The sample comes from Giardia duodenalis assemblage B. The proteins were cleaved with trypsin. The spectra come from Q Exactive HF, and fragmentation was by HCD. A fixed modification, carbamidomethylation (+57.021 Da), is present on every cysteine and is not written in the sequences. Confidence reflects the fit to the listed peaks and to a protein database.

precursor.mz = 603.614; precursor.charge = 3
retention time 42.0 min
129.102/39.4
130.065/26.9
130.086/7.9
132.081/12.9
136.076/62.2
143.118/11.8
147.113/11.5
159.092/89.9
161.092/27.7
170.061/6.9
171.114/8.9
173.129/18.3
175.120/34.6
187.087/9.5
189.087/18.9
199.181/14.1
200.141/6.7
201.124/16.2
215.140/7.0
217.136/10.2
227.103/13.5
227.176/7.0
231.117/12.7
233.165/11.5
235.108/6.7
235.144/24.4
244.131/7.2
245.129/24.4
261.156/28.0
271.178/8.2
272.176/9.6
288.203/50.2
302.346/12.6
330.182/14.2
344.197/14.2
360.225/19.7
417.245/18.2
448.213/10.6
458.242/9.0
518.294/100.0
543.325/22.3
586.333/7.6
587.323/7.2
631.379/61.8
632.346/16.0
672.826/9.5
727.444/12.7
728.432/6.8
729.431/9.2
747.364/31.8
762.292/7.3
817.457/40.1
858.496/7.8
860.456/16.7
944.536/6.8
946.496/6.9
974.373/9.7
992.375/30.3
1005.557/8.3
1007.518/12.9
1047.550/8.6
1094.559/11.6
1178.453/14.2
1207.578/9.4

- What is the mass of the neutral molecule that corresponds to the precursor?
  Mass (neutral) 1807.820 Da, computed as (m/z − 1.00728) × 3.

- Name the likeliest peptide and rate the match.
  TSFEHCTEWLTELR 99%

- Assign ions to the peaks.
  159.09: imm W, 161.09: a2, 175.12: y1, 189.09: b2, 215.14: LT internal, 235.11: SF internal, 271.18: y2-NH3, 288.20: y2, 417.25: y3, 518.29: y4, 631.38: y5, 672.83: y10²⁺, 762.29: b6, 817.46: y6, 946.50: y7, 974.37: b8-H2O, 992.38: b8, 1047.55: y8, 1178.45: b9, 1207.58: y9

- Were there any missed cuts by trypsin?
  None were missed.

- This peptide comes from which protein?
  Rab11/ Small GTPase (QR46_4767, A0A132NMH9), residues 98 to 111.

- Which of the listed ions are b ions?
  b2, b6, b8 and b9.

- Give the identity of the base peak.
  m/z: 518.294 | Ion: y4 | Description: the last 4 residues (TELR), charge 1+